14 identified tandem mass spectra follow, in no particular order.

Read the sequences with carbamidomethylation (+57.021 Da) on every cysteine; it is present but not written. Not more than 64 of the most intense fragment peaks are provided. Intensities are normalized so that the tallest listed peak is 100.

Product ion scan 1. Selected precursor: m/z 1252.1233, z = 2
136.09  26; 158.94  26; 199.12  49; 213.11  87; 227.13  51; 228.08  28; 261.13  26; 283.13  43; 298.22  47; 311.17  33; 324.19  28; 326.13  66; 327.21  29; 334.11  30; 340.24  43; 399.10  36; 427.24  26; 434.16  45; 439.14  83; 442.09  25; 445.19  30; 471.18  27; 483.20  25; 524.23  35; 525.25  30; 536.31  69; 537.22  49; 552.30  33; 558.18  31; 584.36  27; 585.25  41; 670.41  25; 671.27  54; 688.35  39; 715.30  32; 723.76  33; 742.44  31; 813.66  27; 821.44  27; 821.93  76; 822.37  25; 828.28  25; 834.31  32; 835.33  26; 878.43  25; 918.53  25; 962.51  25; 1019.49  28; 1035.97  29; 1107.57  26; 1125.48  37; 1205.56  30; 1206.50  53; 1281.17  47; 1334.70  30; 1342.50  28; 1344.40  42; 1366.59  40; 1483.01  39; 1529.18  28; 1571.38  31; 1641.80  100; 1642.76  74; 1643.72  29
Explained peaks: 434.16 y3 +TWK, 918.53 y7, 1019.49 y8 +T, 1205.56 y10 +VS, 1334.70 y11 +E, 1641.80 y14 +PPI, 821.44 y14^2, 878.43 y15^2 +I, 311.17 b2 +YF, 283.13 a2, 158.94 imm. W, 1642.76 y14 iso1
Call: YFPEPDIPPIEVSTQQLDTWK
Estimated probability: 0.90
Molecular formula: C117H171N25O36
Cleavages seen: 8 of 20

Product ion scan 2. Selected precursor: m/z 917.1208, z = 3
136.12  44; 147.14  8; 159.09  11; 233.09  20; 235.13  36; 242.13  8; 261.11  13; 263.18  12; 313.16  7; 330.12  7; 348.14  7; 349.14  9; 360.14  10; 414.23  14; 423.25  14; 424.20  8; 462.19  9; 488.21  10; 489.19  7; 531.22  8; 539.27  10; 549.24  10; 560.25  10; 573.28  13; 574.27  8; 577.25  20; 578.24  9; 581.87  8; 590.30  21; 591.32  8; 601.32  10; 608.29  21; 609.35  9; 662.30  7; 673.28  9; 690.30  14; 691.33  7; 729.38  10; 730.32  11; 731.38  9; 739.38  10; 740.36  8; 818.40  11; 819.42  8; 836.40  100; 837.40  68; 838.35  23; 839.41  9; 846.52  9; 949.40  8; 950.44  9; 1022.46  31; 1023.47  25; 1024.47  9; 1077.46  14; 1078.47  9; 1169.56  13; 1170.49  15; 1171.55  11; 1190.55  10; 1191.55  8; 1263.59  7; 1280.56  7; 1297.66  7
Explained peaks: 147.14 y1 +K, 423.25 y3 +YI, 608.29 y5 +GQ, 739.38 y6 +M, 836.40 y7 +P, 1022.46 y8 +W, 1169.56 y9 +F, 1297.66 y10 +Q, 263.18 b2 +VY, 360.14 b3 +P, 549.24 b9^2, 242.13 y2-H2O, 590.30 y5-H2O, 1280.56 y10-NH3, 235.13 a2, 818.40 y7-H2O or y13-H2O^2, 136.12 imm. Y, 159.09 imm. W, 609.35 y5 iso1, 837.40 y7 iso1, 1023.47 y8 iso1
Call: VYPYSNKPFDQIQFWPMGQYIK
Estimated probability: 0.99
Molecular formula: C133H185N29O33S
Cleavages seen: 11 of 21

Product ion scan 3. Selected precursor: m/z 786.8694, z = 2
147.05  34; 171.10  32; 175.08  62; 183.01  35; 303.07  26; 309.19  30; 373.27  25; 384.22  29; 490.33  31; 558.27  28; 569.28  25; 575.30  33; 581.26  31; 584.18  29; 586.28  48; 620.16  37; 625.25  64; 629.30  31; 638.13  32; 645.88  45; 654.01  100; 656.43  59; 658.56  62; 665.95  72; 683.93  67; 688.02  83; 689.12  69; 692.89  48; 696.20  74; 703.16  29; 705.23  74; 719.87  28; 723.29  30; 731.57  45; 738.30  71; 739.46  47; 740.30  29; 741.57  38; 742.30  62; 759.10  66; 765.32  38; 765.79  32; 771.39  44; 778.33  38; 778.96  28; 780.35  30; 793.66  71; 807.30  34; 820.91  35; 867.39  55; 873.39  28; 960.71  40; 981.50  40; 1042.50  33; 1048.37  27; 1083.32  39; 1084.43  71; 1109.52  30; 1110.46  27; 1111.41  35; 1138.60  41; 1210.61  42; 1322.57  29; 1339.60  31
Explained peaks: 175.08 y1 +R, 490.33 y4 +ISD, 793.66 y7 +TSD, 584.18 y10^2 +EML, 780.35 b6, 1083.32 b9 +TSD, 303.07 b2-NH3
Call: YRSEMLTSDISDR
Estimated probability: 0.90
Molecular formula: C64H105N19O25S
Cleavages seen: 4 of 12

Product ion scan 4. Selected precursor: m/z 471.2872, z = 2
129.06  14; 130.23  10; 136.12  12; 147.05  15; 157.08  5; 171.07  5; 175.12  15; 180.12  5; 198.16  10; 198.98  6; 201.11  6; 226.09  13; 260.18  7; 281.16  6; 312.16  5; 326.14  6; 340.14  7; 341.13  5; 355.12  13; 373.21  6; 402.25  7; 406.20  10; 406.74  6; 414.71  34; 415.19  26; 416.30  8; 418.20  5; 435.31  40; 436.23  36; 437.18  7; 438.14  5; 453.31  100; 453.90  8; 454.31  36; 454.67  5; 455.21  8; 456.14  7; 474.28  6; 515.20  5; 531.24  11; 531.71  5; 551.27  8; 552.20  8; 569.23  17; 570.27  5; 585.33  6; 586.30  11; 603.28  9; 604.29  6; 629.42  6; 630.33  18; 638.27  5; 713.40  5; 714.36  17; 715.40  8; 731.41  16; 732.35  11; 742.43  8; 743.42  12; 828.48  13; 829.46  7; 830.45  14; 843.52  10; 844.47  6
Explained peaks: 147.05 y1 +K, 260.18 y2 +L, 373.21 y3 +L, 474.28 y4 +T, 603.28 y5 +E, 731.41 y6 +Q, 828.48 y7 +P, 414.71 y7^2, 569.23 b5, 129.06 y1-H2O, 355.12 y3-H2O, 585.33 y5-H2O, 586.30 y5-NH3, 713.40 y6-H2O, 714.36 y6-NH3, 551.27 b5-H2O, 570.27 b5 iso1, 715.40 y6-NH3 iso1, 829.46 y7 iso1
Call: LPQETLLK
Estimated probability: 0.99
Molecular formula: C43H76N10O13
Cleavages seen: 7 of 7

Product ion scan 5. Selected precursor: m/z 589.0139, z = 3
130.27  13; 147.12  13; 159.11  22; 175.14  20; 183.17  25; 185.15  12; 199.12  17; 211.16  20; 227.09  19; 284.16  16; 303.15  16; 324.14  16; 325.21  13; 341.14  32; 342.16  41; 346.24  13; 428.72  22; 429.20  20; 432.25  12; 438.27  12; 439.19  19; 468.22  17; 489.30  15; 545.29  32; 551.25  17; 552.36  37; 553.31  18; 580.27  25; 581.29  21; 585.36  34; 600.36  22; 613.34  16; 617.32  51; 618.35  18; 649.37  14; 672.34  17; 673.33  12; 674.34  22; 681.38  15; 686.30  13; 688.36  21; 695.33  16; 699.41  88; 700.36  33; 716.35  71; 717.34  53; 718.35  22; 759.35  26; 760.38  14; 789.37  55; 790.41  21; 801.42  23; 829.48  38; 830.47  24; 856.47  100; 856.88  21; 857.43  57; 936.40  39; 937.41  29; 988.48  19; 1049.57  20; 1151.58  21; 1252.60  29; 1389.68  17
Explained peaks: 147.12 y1 +K, 585.36 y5, 672.34 y6 +S, 759.35 y7 +S, 856.47 y8 +P, 428.72 y8^2, 551.25 y15^3, 342.16 b3 +NKV, 439.19 b4 +P, 552.36 b5 +I, 699.41 b6 +F, 1049.57 y10-NH3, 324.14 b3-H2O, 681.38 b6-H2O, 801.42 b15-NH3^2 or b15-H2O^2, 553.31 b5 iso1, 700.36 b6 iso1, 760.38 y7 iso1
Call: NKVPIFPLPSSPVIEK
Estimated probability: 0.99
Molecular formula: C84H137N19O22
Cleavages seen: 10 of 15

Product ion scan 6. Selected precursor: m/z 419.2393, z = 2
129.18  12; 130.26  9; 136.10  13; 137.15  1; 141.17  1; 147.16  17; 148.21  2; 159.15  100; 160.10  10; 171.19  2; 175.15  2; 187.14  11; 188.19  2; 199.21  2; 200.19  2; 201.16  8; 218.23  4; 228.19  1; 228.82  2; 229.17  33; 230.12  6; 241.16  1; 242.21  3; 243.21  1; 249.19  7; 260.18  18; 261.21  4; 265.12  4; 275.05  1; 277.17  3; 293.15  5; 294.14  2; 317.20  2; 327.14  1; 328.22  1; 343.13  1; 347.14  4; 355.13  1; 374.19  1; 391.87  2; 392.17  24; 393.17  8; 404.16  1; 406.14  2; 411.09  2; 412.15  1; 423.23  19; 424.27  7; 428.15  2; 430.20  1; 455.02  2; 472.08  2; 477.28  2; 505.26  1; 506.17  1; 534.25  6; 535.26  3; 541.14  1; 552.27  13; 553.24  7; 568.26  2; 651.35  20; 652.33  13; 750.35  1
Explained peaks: 147.16 y1 +K, 260.18 y2 +L, 423.23 y3 +Y, 552.27 y4 +E, 651.35 y5 +V, 187.14 b2 +SV, 129.18 y1-H2O, 242.21 y2-H2O, 534.25 y4-H2O, 317.20 y5-H2O^2, 159.15 a2, 136.10 imm. Y, 424.27 y3 iso1
Call: SVVEYLK
Estimated probability: 0.99
Molecular formula: C39H64N8O12
Cleavages seen: 5 of 6

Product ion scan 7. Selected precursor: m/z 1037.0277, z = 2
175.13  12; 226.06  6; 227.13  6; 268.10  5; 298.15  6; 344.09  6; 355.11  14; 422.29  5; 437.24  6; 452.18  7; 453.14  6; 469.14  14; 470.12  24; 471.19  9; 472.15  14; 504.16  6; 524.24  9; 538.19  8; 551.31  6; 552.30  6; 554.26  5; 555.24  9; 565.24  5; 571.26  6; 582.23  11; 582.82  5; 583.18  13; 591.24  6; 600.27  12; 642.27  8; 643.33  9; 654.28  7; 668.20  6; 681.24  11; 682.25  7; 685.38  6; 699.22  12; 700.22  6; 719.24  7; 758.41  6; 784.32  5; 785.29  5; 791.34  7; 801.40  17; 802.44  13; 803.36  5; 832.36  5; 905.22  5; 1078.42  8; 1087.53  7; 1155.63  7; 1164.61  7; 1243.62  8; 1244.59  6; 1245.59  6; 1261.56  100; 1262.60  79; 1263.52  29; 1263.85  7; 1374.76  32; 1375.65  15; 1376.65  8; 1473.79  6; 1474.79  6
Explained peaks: 175.13 y1 +R, 504.16 y4 +LTD, 591.24 y5 +S, 801.40 y7 +PI, 1164.61 y10 +SFE, 582.82 y10^2, 1261.56 y11 +P, 1374.76 y12 +I, 1473.79 y13 +V, 600.27 b5, 699.22 b6 +V, 1243.62 y11-H2O, 226.06 b2-NH3, 355.11 b3-NH3, 469.14 b4-H2O, 470.12 b4-NH3, 582.23 b5-H2O, 583.18 b5-NH3, 681.24 b6-H2O, 344.09 a3, 471.19 b4-NH3 iso1, 700.22 b6 iso1, 1262.60 y11 iso1, 1375.65 y12 iso1, 1474.79 y13 iso1
Call: QNEDLVIPSFEPISLTDR
Estimated probability: 0.90
Molecular formula: C91H145N23O32
Cleavages seen: 8 of 17

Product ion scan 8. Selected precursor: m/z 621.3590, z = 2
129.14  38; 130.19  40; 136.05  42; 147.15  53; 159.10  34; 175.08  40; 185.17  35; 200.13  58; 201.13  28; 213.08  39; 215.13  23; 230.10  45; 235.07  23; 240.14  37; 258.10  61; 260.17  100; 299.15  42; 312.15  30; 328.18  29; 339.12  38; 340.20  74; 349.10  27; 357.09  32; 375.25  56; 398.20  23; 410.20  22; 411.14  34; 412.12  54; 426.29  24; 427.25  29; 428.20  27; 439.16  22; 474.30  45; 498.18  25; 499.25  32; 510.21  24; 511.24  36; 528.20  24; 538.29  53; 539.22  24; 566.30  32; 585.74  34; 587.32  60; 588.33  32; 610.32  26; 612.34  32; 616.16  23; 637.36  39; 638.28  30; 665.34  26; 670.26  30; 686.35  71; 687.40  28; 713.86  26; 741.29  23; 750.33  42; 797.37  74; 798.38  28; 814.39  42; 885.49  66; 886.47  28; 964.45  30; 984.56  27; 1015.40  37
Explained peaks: 147.15 y1 +K, 260.17 y2 +L, 375.25 y3 +D, 474.30 y4 +V, 587.32 y5 +L, 686.35 y6 +V, 814.39 y7 +Q, 885.49 y8 +A, 984.56 y9 +V, 258.10 b2 +QE, 357.09 b3 +V, 428.20 b4 +A, 339.12 b3-H2O, 410.20 b4-H2O, 411.14 b4-NH3, 964.45 b9-H2O, 230.10 a2, 528.20 a5, 612.34 p-H2O^2, 687.40 y6 iso1, 886.47 y8 iso1
Call: QEVAQVLVDLK
Estimated probability: 0.99
Molecular formula: C55H96N14O18
Cleavages seen: 9 of 10

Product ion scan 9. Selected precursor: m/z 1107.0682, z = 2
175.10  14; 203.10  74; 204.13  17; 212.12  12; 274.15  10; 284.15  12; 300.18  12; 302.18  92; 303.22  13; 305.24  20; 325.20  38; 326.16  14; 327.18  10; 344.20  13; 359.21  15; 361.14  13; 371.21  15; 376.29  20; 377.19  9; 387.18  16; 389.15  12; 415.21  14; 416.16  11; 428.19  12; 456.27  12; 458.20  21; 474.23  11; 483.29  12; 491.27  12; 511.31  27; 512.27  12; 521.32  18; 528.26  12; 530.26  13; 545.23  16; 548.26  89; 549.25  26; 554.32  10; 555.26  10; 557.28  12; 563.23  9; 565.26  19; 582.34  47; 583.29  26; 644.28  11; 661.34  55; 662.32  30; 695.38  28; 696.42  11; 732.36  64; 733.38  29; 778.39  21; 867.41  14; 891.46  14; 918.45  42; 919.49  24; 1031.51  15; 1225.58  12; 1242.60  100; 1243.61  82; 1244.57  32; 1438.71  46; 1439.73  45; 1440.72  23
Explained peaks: 204.13 y2 +GK, 305.24 y3 +T, 376.29 y4 +A, 491.27 y5 +D, 548.26 y6 +G, 661.34 y7 +I, 732.36 y8 +A, 918.45 y9 +W, 1031.51 y10 +L, 1242.60 y12 +PN, 1438.71 y14 +PV, 203.10 b2 +MA, 302.18 b3 +V, 415.21 b4 +L, 359.21 y4-NH3, 530.26 y6-H2O, 644.28 y7-NH3, 1225.58 y12-NH3, 284.15 b3-H2O, 175.10 a2, 274.15 a3, 387.18 a4, 474.23 a5 or y5-NH3, 549.25 y6 iso1, 662.32 y7 iso1, 733.38 y8 iso1, 919.49 y9 iso1, 1243.61 y12 iso1, 1439.73 y14 iso1
Call: MAVLSSGEPVPNLWAIGDATGK
Estimated probability: 0.99
Molecular formula: C98H157N25O31S
Cleavages seen: 14 of 21

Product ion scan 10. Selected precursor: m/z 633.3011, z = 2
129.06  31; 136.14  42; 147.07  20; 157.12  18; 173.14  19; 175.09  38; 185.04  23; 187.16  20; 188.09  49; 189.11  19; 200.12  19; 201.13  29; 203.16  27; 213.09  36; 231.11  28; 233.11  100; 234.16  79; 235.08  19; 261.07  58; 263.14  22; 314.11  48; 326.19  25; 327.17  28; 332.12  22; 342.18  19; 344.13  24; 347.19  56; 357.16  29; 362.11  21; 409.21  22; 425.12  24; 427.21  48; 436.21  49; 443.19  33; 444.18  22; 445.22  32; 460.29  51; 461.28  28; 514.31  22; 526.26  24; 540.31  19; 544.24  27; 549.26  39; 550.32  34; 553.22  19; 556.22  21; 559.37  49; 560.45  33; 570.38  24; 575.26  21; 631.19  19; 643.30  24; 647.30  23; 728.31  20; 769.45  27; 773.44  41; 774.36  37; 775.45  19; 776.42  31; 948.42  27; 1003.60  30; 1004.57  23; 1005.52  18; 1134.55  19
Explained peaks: 175.09 y1 +R, 436.21 y4 +FGG, 549.26 y5 +L, 776.42 y7 +NL, 948.42 y9 +GD, 1134.55 y11 +GE, 157.12 y1-H2O, 357.16 b4-H2O
Call: MGEGDNLLFGGR
Estimated probability: 0.90
Molecular formula: C53H84N16O18S
Cleavages seen: 6 of 11

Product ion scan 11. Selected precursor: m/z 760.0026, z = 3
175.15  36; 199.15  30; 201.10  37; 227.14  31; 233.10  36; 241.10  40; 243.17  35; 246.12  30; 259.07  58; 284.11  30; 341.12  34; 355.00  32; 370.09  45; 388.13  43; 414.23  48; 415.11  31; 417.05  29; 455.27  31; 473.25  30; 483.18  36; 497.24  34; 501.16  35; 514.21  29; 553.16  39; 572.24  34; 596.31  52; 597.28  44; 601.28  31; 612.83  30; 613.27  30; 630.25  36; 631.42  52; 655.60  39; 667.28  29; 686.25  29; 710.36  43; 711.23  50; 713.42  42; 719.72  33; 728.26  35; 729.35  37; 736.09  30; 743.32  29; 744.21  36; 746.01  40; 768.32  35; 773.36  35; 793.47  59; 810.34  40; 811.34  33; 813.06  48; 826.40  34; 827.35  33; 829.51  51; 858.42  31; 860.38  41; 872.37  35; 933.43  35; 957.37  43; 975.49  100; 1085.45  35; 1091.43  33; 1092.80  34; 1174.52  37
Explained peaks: 233.10 y2 +IT, 514.21 b5, 613.27 b6 +V, 728.26 b7 +D, 1085.45 b10 +VEE, 793.47 b14^2, 417.05 y4-H2O
Call: QVDGNVDVEEEELEEEMAIT
Estimated probability: 0.90
Molecular formula: C93H148N22O42S
Cleavages seen: 6 of 19

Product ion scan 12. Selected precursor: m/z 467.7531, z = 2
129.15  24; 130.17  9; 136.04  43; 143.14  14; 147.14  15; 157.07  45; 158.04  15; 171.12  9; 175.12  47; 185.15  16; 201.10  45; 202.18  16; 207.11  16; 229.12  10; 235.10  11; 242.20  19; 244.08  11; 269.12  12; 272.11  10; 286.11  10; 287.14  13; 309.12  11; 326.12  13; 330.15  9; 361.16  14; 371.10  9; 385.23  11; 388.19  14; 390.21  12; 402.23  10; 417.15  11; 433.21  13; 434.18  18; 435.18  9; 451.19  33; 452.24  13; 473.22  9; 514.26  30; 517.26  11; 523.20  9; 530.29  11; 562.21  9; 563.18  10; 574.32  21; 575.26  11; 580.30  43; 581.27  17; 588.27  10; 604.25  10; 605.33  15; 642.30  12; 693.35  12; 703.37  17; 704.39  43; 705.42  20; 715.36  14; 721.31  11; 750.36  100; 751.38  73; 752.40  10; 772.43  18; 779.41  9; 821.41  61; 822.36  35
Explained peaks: 175.12 y1 +R, 451.19 y3 +FE, 580.30 y4 +E, 693.35 y5 +I, 750.36 y6 +G, 821.41 y7 +A, 185.15 b2 +LA, 242.20 b3 +G, 286.11 y2-H2O, 287.14 y2-NH3, 433.21 y3-H2O, 434.18 y3-NH3, 157.07 a2 or y1-H2O, 452.24 y3 iso1, 581.27 y4 iso1, 822.36 y7 iso1
Call: LAGIEFER
Estimated probability: 0.99
Molecular formula: C42H67N11O13
Cleavages seen: 6 of 7

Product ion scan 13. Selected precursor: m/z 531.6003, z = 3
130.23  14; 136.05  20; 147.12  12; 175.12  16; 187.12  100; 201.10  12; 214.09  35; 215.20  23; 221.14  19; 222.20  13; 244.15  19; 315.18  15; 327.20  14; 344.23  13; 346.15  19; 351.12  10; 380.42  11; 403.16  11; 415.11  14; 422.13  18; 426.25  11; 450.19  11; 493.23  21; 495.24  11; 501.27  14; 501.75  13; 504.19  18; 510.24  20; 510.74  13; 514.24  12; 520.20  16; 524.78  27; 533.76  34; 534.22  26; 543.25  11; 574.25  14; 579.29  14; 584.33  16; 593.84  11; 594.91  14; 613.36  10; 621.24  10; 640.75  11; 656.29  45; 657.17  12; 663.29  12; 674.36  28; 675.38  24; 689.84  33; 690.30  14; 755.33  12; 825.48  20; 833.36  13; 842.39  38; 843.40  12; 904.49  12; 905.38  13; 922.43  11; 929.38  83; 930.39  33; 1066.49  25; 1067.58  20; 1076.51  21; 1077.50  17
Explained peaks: 175.12 y1 +R, 493.23 y4 +GTC, 656.29 y5 +Y, 755.33 y6 +V, 842.39 y7 +S, 929.38 y8 +S, 1066.49 y9 +H, 533.76 y9^2, 689.84 y12^2 +VNV, 579.29 b11^2, 187.12 a2, 136.05 imm. Y, 657.17 y5 iso1, 843.40 y7 iso1, 930.39 y8 iso1, 1067.58 y9 iso1
Call: TLVNVHSSVYGTCR
Estimated probability: 0.99
Molecular formula: C67H109N21O22S
Cleavages seen: 9 of 13

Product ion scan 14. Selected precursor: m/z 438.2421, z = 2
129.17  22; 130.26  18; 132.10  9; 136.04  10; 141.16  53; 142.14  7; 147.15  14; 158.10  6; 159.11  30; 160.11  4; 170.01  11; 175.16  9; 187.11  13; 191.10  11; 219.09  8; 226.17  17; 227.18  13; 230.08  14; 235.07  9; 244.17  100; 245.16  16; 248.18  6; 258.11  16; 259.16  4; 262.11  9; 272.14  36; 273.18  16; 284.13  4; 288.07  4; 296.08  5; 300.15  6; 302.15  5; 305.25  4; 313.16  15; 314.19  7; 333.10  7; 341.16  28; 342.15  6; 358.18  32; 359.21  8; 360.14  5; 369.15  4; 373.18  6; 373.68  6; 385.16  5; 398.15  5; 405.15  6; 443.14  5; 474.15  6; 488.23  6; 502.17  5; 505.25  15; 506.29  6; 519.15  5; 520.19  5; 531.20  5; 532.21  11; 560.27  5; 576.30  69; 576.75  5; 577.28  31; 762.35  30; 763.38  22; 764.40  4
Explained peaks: 147.15 y1 +K, 244.17 y2 +P, 358.18 y3 +N, 505.25 y4 +F, 576.30 y5 +A, 762.35 y6 +W, 300.15 b2 +IW, 129.17 y1-H2O, 226.17 y2-H2O, 341.16 y3-NH3, 488.23 y4-NH3, 272.14 a2, 159.11 imm. W, 359.21 y3 iso1, 506.29 y4 iso1
Call: IWAFNPK
Estimated probability: 0.99
Molecular formula: C44H62N10O9
Cleavages seen: 6 of 6

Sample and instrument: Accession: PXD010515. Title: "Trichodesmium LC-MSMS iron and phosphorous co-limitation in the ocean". The sample derives from Trichodesmium erythraeum IMS101. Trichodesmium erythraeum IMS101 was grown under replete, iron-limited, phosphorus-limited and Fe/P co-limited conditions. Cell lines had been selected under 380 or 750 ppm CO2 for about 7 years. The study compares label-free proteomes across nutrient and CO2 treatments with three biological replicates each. The sample: strain: IMS101. Digested with trypsin. Instrument of acquisition: Orbitrap Fusion. Fragments were measured at unit resolution, so match them within 0.5 m/z.